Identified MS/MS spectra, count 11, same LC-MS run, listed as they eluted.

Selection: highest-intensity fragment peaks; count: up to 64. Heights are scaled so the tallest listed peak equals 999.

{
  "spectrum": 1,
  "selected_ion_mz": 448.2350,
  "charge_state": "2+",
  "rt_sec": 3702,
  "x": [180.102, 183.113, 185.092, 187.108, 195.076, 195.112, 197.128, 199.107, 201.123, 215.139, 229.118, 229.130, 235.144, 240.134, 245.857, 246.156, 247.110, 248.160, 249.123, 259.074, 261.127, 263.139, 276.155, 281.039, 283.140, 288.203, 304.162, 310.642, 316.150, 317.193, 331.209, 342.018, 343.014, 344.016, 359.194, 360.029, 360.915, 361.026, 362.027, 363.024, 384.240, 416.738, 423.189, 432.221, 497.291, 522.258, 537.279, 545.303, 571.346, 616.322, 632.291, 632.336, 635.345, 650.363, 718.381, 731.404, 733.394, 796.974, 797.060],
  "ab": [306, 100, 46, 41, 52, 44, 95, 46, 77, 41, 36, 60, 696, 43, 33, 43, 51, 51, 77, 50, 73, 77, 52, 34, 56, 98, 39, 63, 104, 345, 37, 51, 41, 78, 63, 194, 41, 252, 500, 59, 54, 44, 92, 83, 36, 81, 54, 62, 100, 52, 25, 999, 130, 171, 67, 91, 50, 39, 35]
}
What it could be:
* LM(ox)IVM(ox)EK, highly likely, 85%
Formula: C38H70N8O12S2 | Calculated mass: 894.4555 Da | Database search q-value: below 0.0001 | Order not shown by the fragments: L1-M2, E6-K7
Labelled peaks: 276.155 -> y2, 423.189 -> y3, 522.258 -> y4, 635.345 -> y5, 261.127 -> b2, 359.194 -> y3-CH4SO, 571.346 -> y5-CH4SO, 718.381 -> y6-CH4SO, 197.128 -> b2-CH4SO
Likely co-fragmented peptide: YVSLDAAR (2+, m/z 447.74): 246.156 -> y2, 263.139 -> b2, 317.193 -> y3, 432.221 -> y4, 545.303 -> y5, 632.336 -> y6, 731.404 -> y7

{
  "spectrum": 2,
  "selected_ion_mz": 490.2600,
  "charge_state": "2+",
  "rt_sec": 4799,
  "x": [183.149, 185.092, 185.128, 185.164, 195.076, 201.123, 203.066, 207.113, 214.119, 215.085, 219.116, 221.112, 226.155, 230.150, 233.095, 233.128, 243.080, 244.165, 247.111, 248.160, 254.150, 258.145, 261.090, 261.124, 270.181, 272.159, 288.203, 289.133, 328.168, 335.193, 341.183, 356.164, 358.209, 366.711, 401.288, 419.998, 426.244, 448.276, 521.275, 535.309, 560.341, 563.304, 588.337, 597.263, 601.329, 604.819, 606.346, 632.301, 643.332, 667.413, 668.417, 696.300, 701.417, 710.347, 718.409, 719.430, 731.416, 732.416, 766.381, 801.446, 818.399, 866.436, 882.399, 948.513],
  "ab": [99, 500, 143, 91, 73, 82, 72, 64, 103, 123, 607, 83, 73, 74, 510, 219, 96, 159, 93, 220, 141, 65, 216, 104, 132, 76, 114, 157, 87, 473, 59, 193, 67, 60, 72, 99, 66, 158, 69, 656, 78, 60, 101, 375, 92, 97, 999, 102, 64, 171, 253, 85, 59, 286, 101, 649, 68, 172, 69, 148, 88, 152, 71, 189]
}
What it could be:
* EMLASLSTK, almost certain, 99%
Formula: C41H74N10O15S | Calculated mass: 978.5056 Da | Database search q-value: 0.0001 | Order not shown by the fragments: E1-M2, T8-K9
Labelled peaks: 248.160 -> y2, 335.193 -> y3, 448.276 -> y4, 535.309 -> y5, 606.346 -> y6, 719.430 -> y7, 261.090 -> b2, 230.150 -> y2-H2O, 588.337 -> y6-H2O, 701.417 -> y7-H2O, 243.080 -> b2-H2O, 356.164 -> b3-H2O, 233.095 -> a2, 254.150 -> internal LAS-H2O, 272.159 -> internal LAS
Likely co-fragmented peptide: TASPYFSIKDNPK (3+, m/z 489.92): 244.165 -> y2, 358.209 -> y3, 601.329 -> y5, 801.446 -> y7, 948.513 -> y8

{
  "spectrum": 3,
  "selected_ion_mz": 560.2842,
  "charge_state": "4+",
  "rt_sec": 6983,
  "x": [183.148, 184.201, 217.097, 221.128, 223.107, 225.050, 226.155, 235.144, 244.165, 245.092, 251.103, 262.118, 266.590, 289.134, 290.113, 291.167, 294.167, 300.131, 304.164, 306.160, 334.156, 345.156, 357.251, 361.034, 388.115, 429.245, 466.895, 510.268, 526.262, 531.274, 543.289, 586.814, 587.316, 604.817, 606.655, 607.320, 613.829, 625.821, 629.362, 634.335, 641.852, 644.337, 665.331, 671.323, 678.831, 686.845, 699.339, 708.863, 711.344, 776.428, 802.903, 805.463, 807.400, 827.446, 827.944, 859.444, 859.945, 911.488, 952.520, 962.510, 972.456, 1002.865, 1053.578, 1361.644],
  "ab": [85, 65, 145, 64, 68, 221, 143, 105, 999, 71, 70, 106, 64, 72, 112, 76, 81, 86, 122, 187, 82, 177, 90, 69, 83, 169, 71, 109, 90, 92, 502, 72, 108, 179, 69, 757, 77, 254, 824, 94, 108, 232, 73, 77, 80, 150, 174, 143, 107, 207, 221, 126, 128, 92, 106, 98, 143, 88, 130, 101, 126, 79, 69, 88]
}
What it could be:
* NGSYVLHRPLFM(ox)YTNGQPK, highly likely, 90%
Formula: C101H152N28O28S | Calculated mass: 2237.1052 Da | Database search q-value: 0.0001 | Order not shown by the fragments: N1-V5, H7-M12, G16-Q17, P18-K19
Labelled peaks: 244.165 -> y2, 429.245 -> y4, 543.289 -> y5, 644.337 -> y6, 807.400 -> y7, 802.903 -> y13++, 859.444 -> y14++, 226.155 -> y2-H2O, 526.262 -> y5-NH3, 827.446 -> y14-CH4SO++, 634.335 -> b11-NH3++, 300.131 -> internal NGQ, 827.944 -> y14-CH4SO++ M+1, 859.945 -> y14++ M+1

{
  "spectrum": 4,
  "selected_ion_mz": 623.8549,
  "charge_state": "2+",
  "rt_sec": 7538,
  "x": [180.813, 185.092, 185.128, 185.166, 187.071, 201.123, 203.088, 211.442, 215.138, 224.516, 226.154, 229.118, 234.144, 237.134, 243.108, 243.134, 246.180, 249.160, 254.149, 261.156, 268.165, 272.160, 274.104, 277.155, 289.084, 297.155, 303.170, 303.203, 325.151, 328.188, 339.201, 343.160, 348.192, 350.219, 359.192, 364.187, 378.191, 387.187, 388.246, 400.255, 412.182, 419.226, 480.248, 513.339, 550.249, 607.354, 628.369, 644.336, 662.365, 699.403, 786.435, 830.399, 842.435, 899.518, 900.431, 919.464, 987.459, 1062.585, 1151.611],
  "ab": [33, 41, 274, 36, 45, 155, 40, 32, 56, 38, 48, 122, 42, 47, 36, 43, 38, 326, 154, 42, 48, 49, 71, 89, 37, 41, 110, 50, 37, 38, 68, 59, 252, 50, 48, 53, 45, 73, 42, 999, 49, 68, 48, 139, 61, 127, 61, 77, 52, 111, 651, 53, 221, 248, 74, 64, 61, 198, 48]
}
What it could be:
* AIYLSADIPGVK, almost certain, 99%
Formula: C58H95N13O17 | Calculated mass: 1245.6969 Da | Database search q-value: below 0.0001 | Order not shown by the fragments: A1-I2, V11-K12
Labelled peaks: 246.180 -> y2, 303.203 -> y3, 400.255 -> y4, 513.339 -> y5, 628.369 -> y6, 699.403 -> y7, 786.435 -> y8, 899.518 -> y9, 1062.585 -> y10, 185.128 -> b2, 348.192 -> b3, 187.071 -> internal AD, 201.123 -> internal LS, 229.118 -> internal DI, 249.160 -> internal IY-CO, 254.149 -> internal PGV, 268.165 -> internal IPG, 272.160 -> internal LSA, 274.104 -> internal SAD, 277.155 -> internal IY, 364.187 -> internal YLS, 387.187 -> internal LSAD
Likely co-fragmented peptide: VHLVTGPVNLPTPSGVER (3+, m/z 624.68): 237.134 -> b2, 350.219 -> b3, 607.354 -> b6, 644.336 -> y6, 842.435 -> y8

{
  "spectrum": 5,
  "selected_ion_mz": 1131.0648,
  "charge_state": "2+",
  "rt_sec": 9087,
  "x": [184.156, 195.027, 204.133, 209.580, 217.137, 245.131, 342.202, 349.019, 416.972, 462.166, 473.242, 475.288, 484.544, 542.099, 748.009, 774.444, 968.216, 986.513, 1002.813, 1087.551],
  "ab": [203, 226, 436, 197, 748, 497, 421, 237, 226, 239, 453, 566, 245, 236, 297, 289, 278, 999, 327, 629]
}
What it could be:
* MILDVETDGSITPDDAISLAGK, highly likely, 90%
Formula: C96H161N23O37S | Calculated mass: 2260.1144 Da | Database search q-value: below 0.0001 | Order not shown by the fragments: M1-I2, L3-D4, V5-I11, P13-I17, S18-A20, G21-K22
Labelled peaks: 204.133 -> y2, 475.288 -> y5, 986.513 -> y10, 1087.551 -> y11, 245.131 -> b2, 473.242 -> b4, 217.137 -> a2, 342.202 -> internal ILD

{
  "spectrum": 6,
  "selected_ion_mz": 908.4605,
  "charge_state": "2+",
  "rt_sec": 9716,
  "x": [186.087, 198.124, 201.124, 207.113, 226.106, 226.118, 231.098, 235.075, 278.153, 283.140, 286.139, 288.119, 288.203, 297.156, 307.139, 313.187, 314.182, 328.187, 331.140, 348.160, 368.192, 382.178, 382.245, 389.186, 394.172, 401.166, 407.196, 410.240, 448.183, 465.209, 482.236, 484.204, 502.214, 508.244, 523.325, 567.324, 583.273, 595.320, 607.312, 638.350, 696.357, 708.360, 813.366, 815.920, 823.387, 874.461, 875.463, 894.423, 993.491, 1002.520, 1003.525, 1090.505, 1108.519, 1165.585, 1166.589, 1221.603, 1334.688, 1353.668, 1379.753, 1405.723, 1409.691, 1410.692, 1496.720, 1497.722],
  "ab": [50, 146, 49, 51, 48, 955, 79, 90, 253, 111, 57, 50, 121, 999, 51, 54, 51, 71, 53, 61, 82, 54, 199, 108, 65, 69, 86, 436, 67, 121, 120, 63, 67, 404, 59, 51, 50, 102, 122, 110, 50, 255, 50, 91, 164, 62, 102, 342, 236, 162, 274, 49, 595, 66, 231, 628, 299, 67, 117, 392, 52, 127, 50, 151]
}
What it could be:
* NAPQALIDVADTVTEMK, almost certain, 99%
Formula: C77H130N20O28S | Calculated mass: 1814.9084 Da | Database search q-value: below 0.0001 | Order not shown by the fragments: N1-A2, M16-K17
Labelled peaks: 278.153 -> y2, 407.196 -> y3, 508.244 -> y4, 607.312 -> y5, 708.360 -> y6, 823.387 -> y7, 894.423 -> y8, 993.491 -> y9, 1108.519 -> y10, 1221.603 -> y11, 1334.688 -> y12, 1405.723 -> y13, 815.920 -> y15++, 186.087 -> b2, 283.140 -> b3, 482.236 -> b5, 595.320 -> b6, 389.186 -> y3-H2O, 1090.505 -> y10-H2O, 394.172 -> b4-NH3, 465.209 -> b5-NH3, 567.324 -> a6, 198.124 -> internal PQ-CO, 201.124 -> internal TV, 226.118 -> internal PQ, 231.098 -> internal TE, 286.139 -> internal DVA, 288.119 -> internal ADT, 297.156 -> internal APQ, 313.187 -> internal QAL, 328.187 -> internal IDV, 368.192 -> internal APQA, 401.166 -> internal DVAD, 410.240 -> internal PQAL, 523.325 -> internal PQALI, 638.350 -> internal PQALID

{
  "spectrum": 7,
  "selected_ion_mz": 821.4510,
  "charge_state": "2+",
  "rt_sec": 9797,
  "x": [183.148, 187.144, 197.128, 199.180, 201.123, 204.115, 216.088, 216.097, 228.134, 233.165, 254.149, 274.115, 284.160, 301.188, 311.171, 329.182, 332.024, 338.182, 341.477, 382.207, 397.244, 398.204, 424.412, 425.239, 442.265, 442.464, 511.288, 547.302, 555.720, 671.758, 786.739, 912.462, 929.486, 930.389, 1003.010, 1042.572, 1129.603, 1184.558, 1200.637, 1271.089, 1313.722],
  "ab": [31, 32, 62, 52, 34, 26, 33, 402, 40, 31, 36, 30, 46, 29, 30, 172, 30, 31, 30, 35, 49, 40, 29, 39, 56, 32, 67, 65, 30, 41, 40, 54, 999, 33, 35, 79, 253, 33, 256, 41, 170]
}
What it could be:
* TNILASIPVGEAMLGR, highly likely, 90%
Formula: C71H124N20O22S | Calculated mass: 1640.8920 Da | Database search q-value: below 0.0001 | Order not shown by the fragments: T1-N2, P8-E11, A12-R16
Labelled peaks: 547.302 -> y5, 929.486 -> y9, 1042.572 -> y10, 1129.603 -> y11, 1200.637 -> y12, 1313.722 -> y13, 216.097 -> b2, 329.182 -> b3, 442.265 -> b4, 912.462 -> y9-NH3, 311.171 -> b3-H2O, 425.239 -> b4-NH3, 301.188 -> a3, 197.128 -> internal PV, 201.123 -> internal SI, 228.134 -> internal NI, 254.149 -> internal PVG, 397.244 -> internal SIPV

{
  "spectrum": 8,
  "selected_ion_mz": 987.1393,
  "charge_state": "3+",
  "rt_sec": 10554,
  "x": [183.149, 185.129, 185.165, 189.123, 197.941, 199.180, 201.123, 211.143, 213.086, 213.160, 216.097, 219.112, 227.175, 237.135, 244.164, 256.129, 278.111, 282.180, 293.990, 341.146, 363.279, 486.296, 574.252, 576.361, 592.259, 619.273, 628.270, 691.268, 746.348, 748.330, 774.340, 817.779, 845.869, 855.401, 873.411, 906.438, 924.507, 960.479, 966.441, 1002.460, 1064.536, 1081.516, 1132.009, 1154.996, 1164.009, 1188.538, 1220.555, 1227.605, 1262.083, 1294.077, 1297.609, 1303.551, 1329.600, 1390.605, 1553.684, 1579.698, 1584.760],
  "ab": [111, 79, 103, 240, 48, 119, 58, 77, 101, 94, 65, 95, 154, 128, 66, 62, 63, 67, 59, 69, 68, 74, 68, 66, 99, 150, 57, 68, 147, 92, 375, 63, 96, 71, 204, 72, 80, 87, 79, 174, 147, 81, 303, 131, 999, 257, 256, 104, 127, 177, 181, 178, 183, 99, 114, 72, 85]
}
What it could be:
* YSGTEVHVEGEDYLIM(ox)RESDIFAILG, highly likely, 90%
Formula: C131H199N31O45S | Calculated mass: 2958.3957 Da | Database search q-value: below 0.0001 | Order not shown by the fragments: Y1-H7, G10-E11, Y13-L14, I15-D20, L25-G26
Labelled peaks: 189.123 -> y2, 774.340 -> b7, 873.411 -> b8, 1002.460 -> b9, 1188.538 -> b11, 1303.551 -> b12, 1579.698 -> b14, 1164.009 -> b20++, 1220.555 -> b21++, 1294.077 -> b22++, 1329.600 -> b23++, 619.273 -> b6-H2O, 855.401 -> b8-H2O, 1154.996 -> b20-H2O++, 746.348 -> a7, 185.129 -> internal AI, 199.180 -> internal LI-CO, 219.112 -> internal FA, 227.175 -> internal LI, 237.135 -> internal VH

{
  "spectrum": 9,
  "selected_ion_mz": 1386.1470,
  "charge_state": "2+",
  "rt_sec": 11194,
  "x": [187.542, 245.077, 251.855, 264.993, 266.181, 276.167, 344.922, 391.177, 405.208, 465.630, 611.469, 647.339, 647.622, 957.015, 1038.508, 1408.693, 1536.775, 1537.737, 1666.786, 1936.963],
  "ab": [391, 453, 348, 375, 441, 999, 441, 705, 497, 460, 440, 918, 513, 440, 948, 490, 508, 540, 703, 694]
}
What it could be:
* GFWEADEGTIEQLQELYDELETR, highly likely, 90%
Formula: C122H179N29O45 | Calculated mass: 2770.2610 Da | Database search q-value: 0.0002 | Order not shown by the fragments: G1-W3, E4-E7, G8-E11, L13-E15, L16-D18, E19-L20, T22-R23
Labelled peaks: 276.167 -> y2, 405.208 -> y3, 647.339 -> y5, 1038.508 -> y8, 1408.693 -> y11, 1536.775 -> y12, 1936.963 -> y16, 391.177 -> b3, 245.077 -> internal DE

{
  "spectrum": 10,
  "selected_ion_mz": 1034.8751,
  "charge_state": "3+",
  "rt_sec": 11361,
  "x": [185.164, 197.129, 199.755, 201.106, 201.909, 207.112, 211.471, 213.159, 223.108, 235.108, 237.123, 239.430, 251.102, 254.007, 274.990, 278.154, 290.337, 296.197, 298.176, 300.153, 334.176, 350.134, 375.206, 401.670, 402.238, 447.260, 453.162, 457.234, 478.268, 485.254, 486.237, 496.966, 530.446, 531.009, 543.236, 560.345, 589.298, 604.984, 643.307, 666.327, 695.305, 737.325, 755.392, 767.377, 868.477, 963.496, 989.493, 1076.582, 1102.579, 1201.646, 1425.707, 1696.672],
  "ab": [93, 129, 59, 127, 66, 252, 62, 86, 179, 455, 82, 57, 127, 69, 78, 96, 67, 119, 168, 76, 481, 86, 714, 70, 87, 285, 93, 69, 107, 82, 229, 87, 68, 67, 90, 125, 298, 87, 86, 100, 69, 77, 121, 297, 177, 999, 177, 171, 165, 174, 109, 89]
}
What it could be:
* AYVLIDEQGLVLLSYSDFLPVTYQPMK, almost certain, 99%
Formula: C146H224N30O42S | Calculated mass: 3101.6035 Da | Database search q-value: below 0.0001 | Order not shown by the fragments: A1-Y2, D6-G9, L12-Y15, S16-F18, P20-V21, Y23-Q24, M26-K27
Labelled peaks: 278.154 -> y2, 375.206 -> y3, 666.327 -> y5, 767.377 -> y6, 963.496 -> y8, 1076.582 -> y9, 1425.707 -> y12, 235.108 -> b2, 334.176 -> b3, 447.260 -> b4, 560.345 -> b5, 989.493 -> b9, 1102.579 -> b10, 1201.646 -> b11, 485.254 -> y4-H2O, 486.237 -> y4-NH3, 207.112 -> a2, 185.164 -> internal VL-CO, 197.129 -> internal PV, 213.159 -> internal VL, 223.108 -> internal SY-CO, 251.102 -> internal SY, 298.176 -> internal PVT, 350.134 -> internal SDF, 453.162 -> internal SYSD, 589.298 -> internal PVTYQ

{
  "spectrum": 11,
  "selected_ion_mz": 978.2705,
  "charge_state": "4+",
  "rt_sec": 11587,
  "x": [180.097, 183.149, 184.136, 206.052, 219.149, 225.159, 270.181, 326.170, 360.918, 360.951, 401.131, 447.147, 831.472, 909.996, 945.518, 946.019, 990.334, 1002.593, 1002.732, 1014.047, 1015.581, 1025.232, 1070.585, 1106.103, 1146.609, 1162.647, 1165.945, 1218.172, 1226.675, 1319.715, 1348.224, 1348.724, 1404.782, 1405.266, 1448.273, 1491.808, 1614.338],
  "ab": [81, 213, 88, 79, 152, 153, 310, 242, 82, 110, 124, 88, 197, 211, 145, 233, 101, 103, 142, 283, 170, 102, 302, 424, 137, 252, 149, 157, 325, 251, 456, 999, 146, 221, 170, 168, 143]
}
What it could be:
* GIVFGPLDESSIGWQIALHAYREGAQVALSNVATAIR, highly likely, 90%
Formula: C176H277N49O52 | Calculated mass: 3909.0537 Da | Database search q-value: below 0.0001 | Order not shown by the fragments: G1-V3, F4-E9, Y21-V27, A28-L29, S30-R37
Labelled peaks: 831.472 -> y8, 1015.581 -> y10, 909.996 -> y17++, 945.518 -> y18++, 1014.047 -> y19++, 1070.585 -> y20++, 1106.103 -> y21++, 1162.647 -> y22++, 1226.675 -> y23++, 1319.715 -> y24++, 1348.224 -> y25++, 1404.782 -> y26++, 1448.273 -> y27++, 1491.808 -> y28++, 270.181 -> b3, 1218.172 -> y23-NH3++, 326.170 -> internal PLD, 946.019 -> y18++ M+1, 1348.724 -> y25++ M+1

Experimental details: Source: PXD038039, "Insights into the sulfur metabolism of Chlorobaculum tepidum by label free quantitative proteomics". Sample: Chlorobaculum tepidum TLS. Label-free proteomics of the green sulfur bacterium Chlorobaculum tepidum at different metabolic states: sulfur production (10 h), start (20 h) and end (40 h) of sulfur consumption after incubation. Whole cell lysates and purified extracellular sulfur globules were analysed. The sample: material: whole cell lysate; time: 40 hours post incubation. Protein cleavage by trypsin. Method used for fragmentation: HCD.